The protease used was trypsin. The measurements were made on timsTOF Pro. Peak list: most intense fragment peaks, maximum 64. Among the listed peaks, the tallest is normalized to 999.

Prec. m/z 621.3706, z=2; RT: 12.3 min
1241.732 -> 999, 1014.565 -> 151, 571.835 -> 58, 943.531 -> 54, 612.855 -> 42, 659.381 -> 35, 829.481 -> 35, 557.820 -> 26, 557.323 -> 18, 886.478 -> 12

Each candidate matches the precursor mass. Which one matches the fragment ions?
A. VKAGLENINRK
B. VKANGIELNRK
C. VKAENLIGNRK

B, i.e. VKANGIELNRK. Looking at matched b and y ions, we get 3 for A, 5 for B and 3 for C.

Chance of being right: 99%
Peak assignments:
y(10)^2: 571.835
precursor-17^2: 612.855
y(5): 659.381
y(7): 829.481
y(8): 943.531
y(9): 1014.565
precursor: 1241.732